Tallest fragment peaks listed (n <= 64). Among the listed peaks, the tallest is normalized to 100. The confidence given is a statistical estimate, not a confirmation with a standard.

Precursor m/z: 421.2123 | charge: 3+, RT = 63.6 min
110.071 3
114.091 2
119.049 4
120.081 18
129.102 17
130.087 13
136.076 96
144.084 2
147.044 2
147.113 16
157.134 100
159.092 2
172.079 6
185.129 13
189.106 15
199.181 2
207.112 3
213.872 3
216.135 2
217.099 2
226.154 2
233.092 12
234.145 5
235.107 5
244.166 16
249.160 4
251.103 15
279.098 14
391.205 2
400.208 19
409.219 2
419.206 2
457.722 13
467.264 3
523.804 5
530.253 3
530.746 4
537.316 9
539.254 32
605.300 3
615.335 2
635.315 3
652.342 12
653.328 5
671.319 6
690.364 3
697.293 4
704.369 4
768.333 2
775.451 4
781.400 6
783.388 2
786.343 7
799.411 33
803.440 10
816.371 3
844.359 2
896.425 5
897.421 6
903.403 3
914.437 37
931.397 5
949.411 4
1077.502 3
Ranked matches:
- AIYDFDRFSK [0.99]
Mods: none
Calculated monoisotopic mass: 1260.6139 Da
Mass error: +0.9 ppm
Share of listed intensity explained: 77%
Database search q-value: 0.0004
Precursor neutral mass: 1260.615 Da
Specificity: one end was not made by the enzyme
Order not shown by the fragments: A1-I2, R7-F8
Annotation:
147.113: y1
234.145: y2
537.316: y4
652.342: y5
799.411: y6
400.208: y6(2+)
914.437: y7
457.722: y7(2+)
1077.502: y8
539.254: y8(2+)
185.129: b2
129.102: y1-H2O
130.087: y1-NH3
216.135: y2-H2O
635.315: y5-NH3
781.400: y6-H2O
391.205: y6-H2O(2+)
896.425: y7-H2O
530.253: y8-H2O(2+)
530.746: y8-NH3(2+)
157.134: a2
207.112: int(FS-CO)
217.099: int(FS-H2O)
235.107: int(FS)
251.103: int(YD-CO)
279.098: int(YD)
419.206: int(FDR)
120.081: imm F
136.076: imm Y
897.421: y7-H2O iso1

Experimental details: The sample originates from Mus musculus. Sample conditions: strain: C57BL/10J; extract: SDS lysate, MED FASP LysC and trypsin digest. The protease used was trypsin. Setup: Q Exactive HF, HCD.